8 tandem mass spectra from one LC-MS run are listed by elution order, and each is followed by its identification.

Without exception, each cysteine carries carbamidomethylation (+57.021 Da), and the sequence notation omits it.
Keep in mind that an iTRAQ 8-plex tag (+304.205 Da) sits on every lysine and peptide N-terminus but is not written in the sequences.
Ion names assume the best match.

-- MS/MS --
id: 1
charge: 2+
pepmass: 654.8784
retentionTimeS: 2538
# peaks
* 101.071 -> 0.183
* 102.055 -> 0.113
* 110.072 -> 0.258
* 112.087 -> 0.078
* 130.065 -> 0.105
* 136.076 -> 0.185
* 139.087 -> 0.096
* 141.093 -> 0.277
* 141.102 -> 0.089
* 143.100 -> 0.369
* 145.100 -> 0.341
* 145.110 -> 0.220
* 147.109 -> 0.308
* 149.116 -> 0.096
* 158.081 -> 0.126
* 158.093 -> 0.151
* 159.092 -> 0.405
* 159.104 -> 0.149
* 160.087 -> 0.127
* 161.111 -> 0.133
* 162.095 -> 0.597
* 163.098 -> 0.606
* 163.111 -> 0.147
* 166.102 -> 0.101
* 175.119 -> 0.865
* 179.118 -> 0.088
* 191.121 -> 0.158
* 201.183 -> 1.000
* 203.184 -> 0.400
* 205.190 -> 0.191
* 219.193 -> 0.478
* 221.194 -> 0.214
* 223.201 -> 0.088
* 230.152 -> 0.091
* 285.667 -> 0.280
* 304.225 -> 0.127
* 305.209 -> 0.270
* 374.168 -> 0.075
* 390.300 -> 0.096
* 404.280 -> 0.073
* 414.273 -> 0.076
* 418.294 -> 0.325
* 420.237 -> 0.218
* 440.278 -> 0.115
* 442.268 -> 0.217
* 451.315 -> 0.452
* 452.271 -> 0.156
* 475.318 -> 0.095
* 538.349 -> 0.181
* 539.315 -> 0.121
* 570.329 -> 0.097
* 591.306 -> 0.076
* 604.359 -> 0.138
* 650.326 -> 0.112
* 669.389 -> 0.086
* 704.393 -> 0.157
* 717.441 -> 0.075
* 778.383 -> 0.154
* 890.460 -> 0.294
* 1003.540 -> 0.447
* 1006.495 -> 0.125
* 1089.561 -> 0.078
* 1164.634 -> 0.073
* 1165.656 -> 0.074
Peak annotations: 175.119 -> y1 +R | 591.306 -> y5 | 704.393 -> y6 +L | 890.460 -> y8 +GE | 418.294 -> b1 +L | 475.318 -> b2 +G | 604.359 -> b3 +E | 717.441 -> b4 +L | 158.093 -> y1-17 | 374.168 -> y3-17 | 390.300 -> a1 | 102.055 -> imm E | 112.087 -> imm R-17
Likeliest peptide: LGELTVTDR selected as M+1
Match confidence: 99%
PTMs: only the fixed ones | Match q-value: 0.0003 | Protein: Tenascin-X (TNXB, P22105)

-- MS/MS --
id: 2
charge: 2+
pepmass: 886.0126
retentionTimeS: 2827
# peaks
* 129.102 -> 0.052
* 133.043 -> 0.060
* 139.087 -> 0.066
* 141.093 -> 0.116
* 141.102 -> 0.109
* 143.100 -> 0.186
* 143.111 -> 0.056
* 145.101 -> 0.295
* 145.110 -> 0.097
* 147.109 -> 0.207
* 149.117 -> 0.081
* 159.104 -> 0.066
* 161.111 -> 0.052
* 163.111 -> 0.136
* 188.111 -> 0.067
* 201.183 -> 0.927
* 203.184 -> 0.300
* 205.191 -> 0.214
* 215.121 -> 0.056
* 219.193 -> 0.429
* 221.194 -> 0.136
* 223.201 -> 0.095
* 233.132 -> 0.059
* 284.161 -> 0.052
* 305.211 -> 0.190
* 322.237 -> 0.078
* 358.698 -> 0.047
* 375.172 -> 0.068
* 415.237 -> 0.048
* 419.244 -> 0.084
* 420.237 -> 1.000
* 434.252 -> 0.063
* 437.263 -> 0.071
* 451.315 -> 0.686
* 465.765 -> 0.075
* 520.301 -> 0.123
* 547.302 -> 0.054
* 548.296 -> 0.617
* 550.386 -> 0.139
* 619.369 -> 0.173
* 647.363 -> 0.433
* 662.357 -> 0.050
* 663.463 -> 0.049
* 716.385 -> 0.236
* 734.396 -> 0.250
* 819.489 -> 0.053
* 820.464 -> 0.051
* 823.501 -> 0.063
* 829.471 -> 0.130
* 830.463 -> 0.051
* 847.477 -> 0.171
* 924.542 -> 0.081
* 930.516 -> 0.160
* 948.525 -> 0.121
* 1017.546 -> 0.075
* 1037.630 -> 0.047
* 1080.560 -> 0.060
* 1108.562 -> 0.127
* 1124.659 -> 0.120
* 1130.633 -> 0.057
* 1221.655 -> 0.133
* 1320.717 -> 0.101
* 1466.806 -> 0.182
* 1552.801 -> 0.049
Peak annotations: 451.315 -> y1 +K | 550.386 -> y2 +V | 663.463 -> y3 +L | 823.501 -> y4 +C | 924.542 -> y5 +T | 1037.630 -> y6 +L | 1124.659 -> y7 +S | 420.237 -> b1 +N[Deamidated] | 548.296 -> b2 +Q | 647.363 -> b3 +V | 734.396 -> b4 +S | 847.477 -> b5 +L | 948.525 -> b6 +T | 1108.562 -> b7 +C | 1221.655 -> b8 +L | 1320.717 -> b9 +V | 716.385 -> b4-18 | 829.471 -> b5-18 | 830.463 -> b5-17 | 930.516 -> b6-18 | 520.301 -> a2 | 619.369 -> a3 | 819.489 -> a5 | 1080.560 -> a7 | 133.043 -> imm C(cam) | 305.211 -> cleaved tag
Likeliest peptide: N[Deamidated]QVSLTCLVK
Match confidence: 99%
PTMs: deamidation on N1 | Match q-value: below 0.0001

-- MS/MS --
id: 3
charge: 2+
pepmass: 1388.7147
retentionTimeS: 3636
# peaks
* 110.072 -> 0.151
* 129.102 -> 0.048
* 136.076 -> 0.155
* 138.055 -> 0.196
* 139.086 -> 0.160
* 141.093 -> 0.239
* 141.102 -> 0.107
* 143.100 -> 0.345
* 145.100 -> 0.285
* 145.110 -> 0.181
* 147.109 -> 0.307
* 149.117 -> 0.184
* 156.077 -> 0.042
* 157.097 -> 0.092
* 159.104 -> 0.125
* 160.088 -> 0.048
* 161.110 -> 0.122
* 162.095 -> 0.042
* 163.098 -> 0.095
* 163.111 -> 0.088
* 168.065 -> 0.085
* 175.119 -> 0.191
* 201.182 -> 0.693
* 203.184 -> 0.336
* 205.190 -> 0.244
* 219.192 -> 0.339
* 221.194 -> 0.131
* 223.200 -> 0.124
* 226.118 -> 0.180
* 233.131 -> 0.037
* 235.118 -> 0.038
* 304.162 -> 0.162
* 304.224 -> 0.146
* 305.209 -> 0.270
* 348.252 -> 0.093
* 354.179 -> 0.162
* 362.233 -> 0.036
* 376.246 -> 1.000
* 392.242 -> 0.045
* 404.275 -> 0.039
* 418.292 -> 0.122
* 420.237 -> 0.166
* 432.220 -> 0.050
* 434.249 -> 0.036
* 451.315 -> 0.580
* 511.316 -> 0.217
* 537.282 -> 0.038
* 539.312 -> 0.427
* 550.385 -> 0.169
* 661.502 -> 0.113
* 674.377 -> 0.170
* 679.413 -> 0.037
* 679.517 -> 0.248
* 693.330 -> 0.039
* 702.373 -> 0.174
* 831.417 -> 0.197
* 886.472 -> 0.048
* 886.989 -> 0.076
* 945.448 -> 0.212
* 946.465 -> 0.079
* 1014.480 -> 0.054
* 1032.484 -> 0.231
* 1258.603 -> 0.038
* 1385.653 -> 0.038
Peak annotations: 451.315 -> y1 +K | 550.385 -> y2 +V | 679.413 -> y3 +E | 376.246 -> b1 +A | 539.312 -> b2 +Y | 702.373 -> b3 +Y | 831.417 -> b4 +E | 945.448 -> b5 +N | 1032.484 -> b6 +S | 1385.653 -> b9 +PQQ | 1014.480 -> b6-18 | 348.252 -> a1 | 511.316 -> a2 | 674.377 -> a3 | 136.076 -> imm Y | 305.209 -> cleaved tag
Likeliest peptide: AYYENSPQQVFSTEFEVK selected as M+2
Match confidence: 99%
PTMs: only the fixed ones | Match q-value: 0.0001 | Protein: Complement C3 (C3, P01024)

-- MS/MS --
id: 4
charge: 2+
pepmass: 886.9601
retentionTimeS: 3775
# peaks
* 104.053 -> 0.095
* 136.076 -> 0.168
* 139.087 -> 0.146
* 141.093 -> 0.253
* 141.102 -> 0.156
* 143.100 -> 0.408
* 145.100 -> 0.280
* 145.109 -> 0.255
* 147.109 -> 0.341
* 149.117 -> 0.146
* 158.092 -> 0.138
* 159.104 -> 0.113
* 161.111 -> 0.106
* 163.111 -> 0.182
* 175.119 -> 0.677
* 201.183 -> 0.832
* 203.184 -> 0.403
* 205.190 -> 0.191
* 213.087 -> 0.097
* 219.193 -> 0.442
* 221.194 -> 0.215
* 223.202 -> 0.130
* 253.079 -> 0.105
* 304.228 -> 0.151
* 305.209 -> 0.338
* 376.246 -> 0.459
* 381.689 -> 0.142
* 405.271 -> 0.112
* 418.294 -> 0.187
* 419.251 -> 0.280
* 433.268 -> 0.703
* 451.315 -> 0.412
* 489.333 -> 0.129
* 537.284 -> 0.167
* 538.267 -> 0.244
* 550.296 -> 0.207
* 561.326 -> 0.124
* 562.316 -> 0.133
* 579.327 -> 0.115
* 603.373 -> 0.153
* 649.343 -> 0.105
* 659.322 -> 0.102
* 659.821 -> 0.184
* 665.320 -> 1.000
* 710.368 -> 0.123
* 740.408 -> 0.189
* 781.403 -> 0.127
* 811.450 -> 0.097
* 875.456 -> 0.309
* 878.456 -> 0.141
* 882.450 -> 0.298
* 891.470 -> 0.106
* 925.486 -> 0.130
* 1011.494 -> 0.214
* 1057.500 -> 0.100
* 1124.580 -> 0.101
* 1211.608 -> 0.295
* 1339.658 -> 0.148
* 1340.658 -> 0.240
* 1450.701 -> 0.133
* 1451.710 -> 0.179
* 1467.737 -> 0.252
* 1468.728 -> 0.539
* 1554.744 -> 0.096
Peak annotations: 175.119 -> y1 +R | 579.327 -> y5 | 710.368 -> y6 +M | 781.403 -> y7 +A | 882.450 -> y8 +T | 1011.494 -> y9 +E | 1124.580 -> y10 +L | 1211.608 -> y11 +S | 1340.658 -> y12 +Q[Deamidated] | 433.268 -> b1 +Q | 562.316 -> b2 +Q[Deamidated] | 649.343 -> b3 +S | 891.470 -> b5 +LE | 158.092 -> y1-17 | 405.271 -> a1 | 878.456 -> precursor-17^2+ | 104.053 -> imm M
Likeliest peptide: QQ[Deamidated]SLETAMSFVAR
Match confidence: 98%
PTMs: deamidation on Q2 | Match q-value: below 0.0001 | Protein: Collagen alpha-3(VI) chain (COL6A3, P12111)

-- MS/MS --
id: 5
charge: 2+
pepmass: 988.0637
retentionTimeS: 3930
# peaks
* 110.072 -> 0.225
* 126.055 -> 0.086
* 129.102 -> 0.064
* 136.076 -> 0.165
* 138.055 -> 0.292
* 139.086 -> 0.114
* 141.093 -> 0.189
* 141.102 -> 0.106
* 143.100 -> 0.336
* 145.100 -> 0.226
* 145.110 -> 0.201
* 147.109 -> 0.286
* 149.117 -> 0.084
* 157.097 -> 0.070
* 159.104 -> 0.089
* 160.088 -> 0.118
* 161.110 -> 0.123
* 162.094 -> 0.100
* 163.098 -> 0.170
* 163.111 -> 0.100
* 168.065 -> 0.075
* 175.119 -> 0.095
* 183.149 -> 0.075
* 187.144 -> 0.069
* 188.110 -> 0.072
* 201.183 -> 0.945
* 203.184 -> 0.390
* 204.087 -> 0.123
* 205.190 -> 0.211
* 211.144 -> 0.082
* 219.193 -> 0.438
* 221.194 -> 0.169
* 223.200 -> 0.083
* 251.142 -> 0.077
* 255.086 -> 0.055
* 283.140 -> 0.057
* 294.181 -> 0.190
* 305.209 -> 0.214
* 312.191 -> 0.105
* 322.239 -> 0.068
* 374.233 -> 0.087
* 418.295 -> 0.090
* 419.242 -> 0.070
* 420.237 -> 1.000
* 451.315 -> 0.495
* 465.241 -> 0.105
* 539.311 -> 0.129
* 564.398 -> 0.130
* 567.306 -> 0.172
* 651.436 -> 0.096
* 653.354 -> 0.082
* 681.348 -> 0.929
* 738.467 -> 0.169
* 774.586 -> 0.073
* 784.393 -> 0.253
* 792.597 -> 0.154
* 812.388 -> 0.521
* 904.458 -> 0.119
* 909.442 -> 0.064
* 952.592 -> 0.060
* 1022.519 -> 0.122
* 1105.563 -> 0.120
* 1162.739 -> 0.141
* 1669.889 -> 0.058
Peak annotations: 451.315 -> y1 +K | 564.398 -> y2 +L | 651.436 -> y3 +S | 738.467 -> y4 +S | 952.592 -> y6 +TI | 1162.739 -> y8 +PL | 420.237 -> b1 +D | 567.306 -> b2 +F | 681.348 -> b3 +N | 812.388 -> b4 +M | 909.442 -> b5 +P | 1022.519 -> b6 +L | 1105.563 -> b7-18 | 539.311 -> a2 | 653.354 -> a3 | 784.393 -> a4 | 294.181 -> internal PLT-18 | 312.191 -> internal PLT | 305.209 -> cleaved tag
Likeliest peptide: DFNMPLTISSLK selected as M+1
Match confidence: 99%
PTMs: only the fixed ones | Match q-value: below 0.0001 | Protein: PDZ and LIM domain protein 5 (PDLIM5, Q96HC4)

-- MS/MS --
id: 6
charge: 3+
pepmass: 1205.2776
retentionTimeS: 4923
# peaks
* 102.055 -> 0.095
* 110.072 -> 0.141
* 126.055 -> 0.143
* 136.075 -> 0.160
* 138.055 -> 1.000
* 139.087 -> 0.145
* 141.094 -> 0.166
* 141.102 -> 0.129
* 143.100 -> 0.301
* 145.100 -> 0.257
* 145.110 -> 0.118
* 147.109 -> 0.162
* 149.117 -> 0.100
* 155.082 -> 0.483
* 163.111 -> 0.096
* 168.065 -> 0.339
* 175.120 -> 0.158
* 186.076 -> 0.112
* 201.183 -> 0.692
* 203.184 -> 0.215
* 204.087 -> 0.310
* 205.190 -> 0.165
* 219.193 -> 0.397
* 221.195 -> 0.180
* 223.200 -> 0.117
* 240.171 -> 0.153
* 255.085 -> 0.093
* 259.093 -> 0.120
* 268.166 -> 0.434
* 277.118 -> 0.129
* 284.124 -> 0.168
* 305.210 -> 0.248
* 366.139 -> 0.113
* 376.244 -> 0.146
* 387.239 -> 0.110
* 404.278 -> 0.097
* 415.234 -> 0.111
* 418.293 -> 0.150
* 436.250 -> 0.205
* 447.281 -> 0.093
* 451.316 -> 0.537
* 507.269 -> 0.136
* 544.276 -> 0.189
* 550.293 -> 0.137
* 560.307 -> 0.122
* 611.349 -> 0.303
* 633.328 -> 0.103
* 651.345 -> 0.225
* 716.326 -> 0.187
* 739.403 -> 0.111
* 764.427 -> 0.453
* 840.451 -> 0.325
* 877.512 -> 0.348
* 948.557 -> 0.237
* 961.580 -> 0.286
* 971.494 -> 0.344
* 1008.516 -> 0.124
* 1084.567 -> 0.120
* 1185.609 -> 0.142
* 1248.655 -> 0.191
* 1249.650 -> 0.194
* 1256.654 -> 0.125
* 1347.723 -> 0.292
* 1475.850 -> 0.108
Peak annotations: 451.316 -> y1 +K | 611.349 -> y2 +C | 739.403 -> y3 +Q | 840.451 -> y4 +T | 971.494 -> y5 +M | 1084.567 -> y6 +L | 1185.609 -> y7 +T | 1256.654 -> y8 +A | 436.250 -> b1 +M | 550.293 -> b2 +N | 651.345 -> b3 +T | 764.427 -> b4 +L | 877.512 -> b5 +L | 948.557 -> b6 +A | 1248.655 -> b9 +NGE | 1347.723 -> b10 +V | 633.328 -> b3-18 | 268.166 -> internal PGL | 415.234 -> internal PGLF | 544.276 -> internal PGLFE | 102.055 -> imm E | 136.075 -> imm Y | 305.210 -> cleaved tag | 1249.650 -> b9 13C
Likeliest peptide: MNTLLANGEVPGLFEGDEYATLMTQCK selected as M+3
Match confidence: 99%
PTMs: only the fixed ones | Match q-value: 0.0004 | Protein: Cytoplasmic dynein 1 heavy chain 1 (DYNC1H1, Q14204)

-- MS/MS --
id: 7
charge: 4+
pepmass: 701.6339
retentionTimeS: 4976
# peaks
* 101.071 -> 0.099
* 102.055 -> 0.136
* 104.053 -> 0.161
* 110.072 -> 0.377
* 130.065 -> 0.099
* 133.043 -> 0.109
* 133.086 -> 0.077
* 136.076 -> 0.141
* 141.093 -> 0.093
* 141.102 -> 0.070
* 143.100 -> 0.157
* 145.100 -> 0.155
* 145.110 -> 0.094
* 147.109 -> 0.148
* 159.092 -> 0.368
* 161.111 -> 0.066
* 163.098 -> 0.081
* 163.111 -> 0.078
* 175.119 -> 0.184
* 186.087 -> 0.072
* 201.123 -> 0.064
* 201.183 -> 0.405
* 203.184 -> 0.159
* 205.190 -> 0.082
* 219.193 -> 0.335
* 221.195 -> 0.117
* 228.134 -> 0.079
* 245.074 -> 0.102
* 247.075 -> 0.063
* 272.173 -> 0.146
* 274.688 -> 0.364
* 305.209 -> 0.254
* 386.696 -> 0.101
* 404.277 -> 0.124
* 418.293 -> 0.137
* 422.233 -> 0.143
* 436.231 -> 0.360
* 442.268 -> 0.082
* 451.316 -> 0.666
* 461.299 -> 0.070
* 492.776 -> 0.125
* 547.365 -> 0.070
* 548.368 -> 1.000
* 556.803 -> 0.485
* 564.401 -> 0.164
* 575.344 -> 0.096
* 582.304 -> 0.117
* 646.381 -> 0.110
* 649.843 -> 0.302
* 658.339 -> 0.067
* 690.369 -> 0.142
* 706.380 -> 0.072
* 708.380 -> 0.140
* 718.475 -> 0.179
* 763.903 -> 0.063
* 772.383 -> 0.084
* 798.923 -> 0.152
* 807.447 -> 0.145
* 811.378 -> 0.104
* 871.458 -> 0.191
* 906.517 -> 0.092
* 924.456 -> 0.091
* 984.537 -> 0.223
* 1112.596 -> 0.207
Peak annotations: 451.316 -> y1 +K | 548.368 -> y2 +P | 274.688 -> y2^2+ | 718.475 -> y4 +GL | 442.268 -> b1 +H | 658.339 -> b3 +TD | 772.383 -> b4 +N | 386.696 -> b4^2+ | 871.458 -> b5 +V | 436.231 -> b5^2+ | 984.537 -> b6 +I | 492.776 -> b6^2+ | 1112.596 -> b7 +Q | 556.803 -> b7^2+ | 649.843 -> b8^2+ +W | 706.380 -> b9^2+ +L | 798.923 -> b11^2+ +NA | 186.087 -> internal NA | 228.134 -> internal LN | 245.074 -> internal DE | 247.075 -> internal MD | 101.071 -> imm Q | 102.055 -> imm E | 104.053 -> imm M | 110.072 -> imm H | 159.092 -> imm W | 305.209 -> cleaved tag
Likeliest peptide: HTDNVIQWLNAMDEIGLPK selected as M+1
Match confidence: 98%
PTMs: only the fixed ones | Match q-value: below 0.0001 | Protein: Ras GTPase-activating-like protein IQGAP1 (IQGAP1, P46940)

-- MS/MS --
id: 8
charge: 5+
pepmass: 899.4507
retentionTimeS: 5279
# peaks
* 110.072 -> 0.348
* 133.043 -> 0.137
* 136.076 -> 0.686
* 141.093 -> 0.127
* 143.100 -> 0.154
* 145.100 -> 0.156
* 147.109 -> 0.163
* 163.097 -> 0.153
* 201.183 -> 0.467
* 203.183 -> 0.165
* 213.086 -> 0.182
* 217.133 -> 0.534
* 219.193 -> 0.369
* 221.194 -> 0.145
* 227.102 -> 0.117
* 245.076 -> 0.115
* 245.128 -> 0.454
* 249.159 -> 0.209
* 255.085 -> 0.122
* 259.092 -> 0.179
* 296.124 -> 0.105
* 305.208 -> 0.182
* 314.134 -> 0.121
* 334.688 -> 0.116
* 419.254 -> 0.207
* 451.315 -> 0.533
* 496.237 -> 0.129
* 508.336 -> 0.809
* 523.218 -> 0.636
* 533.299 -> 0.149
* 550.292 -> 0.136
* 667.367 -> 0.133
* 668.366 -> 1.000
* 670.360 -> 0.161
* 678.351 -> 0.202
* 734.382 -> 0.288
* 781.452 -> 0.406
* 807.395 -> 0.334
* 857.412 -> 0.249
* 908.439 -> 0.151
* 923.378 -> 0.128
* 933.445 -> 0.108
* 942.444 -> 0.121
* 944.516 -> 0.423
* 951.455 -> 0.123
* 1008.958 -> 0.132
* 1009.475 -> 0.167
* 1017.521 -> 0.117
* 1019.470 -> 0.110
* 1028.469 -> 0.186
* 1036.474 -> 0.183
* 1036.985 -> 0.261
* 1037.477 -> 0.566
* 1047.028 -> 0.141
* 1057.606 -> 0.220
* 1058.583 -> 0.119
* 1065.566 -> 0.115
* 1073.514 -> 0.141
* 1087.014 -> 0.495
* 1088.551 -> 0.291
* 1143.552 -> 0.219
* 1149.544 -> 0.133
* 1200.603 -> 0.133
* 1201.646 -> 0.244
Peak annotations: 451.315 -> y1 +K | 508.336 -> y2 +G | 668.366 -> y3 +C | 334.688 -> y3^2+ | 781.452 -> y4 +L | 944.516 -> y5 +Y | 1057.606 -> y6 +I | 1047.028 -> y15^2+ | 419.254 -> b1 +N | 550.292 -> b2 +M | 678.351 -> b3 +Q | 807.395 -> b4 +E | 1017.521 -> b6 +PI | 1088.551 -> b7 +A | 1201.646 -> b8 +L | 734.382 -> b10^2+ +HE | 857.412 -> b12^2+ +MD | 951.455 -> b14^2+ +TS | 1008.958 -> b15^2+ +N[Deamidated] | 1037.477 -> b16^2+ +G | 1087.014 -> b17^2+ +V | 1143.552 -> b18^2+ +L | 942.444 -> b14-18^2+ | 1028.469 -> b16-18^2+ | 213.086 -> internal DP | 217.133 -> internal PF-28 | 227.102 -> internal EP | 245.128 -> internal PF | 296.124 -> internal PDT-18 | 314.134 -> internal PDT | 523.218 -> internal PFYD | 110.072 -> imm H | 133.043 -> imm C(cam) | 136.076 -> imm Y
Likeliest peptide: NMQEPIALHEMDTSN[Deamidated]GVLLPFYDPDTSIIYLCGK selected as M+2
Match confidence: 90%
PTMs: deamidation on N15 | Protein: Coronin-1C (CORO1C, Q9ULV4)

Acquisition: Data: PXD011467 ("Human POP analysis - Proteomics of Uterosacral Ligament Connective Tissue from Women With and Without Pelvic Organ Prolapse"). Sample origin: Homo sapiens. Proteins were proteolysed with trypsin. The experiment used Q Exactive as its mass spectrometer.